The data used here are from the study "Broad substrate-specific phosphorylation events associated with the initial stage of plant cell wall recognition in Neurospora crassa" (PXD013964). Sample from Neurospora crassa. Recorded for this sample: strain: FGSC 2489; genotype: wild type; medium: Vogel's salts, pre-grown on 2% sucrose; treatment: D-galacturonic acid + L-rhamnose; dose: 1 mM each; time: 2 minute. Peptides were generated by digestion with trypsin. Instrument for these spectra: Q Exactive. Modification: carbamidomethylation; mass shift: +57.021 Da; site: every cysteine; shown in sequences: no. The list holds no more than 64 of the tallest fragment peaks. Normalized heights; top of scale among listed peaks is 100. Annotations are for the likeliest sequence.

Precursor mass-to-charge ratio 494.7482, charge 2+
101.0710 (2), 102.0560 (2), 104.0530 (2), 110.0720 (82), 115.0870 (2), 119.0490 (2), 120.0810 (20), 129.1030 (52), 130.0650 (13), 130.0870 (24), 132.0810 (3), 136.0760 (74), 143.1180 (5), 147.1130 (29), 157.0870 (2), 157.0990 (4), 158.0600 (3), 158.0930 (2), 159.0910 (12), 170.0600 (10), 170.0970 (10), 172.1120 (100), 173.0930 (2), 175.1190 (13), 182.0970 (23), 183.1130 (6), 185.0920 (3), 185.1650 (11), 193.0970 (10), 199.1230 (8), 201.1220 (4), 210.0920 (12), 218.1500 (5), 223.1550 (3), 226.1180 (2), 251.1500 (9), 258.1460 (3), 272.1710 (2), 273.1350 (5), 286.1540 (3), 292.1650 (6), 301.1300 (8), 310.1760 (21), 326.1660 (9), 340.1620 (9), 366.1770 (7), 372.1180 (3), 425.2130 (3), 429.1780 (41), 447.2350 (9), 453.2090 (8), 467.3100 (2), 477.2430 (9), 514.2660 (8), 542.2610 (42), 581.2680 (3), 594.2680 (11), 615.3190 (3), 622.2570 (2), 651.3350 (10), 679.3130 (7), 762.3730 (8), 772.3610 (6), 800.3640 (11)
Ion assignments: 101.0710 Imm-Q; 158.0930 a2; 175.1190 y1; 286.1540 a3; 429.1780 b4
Hits:
* NAQDNLSAR, probability 35%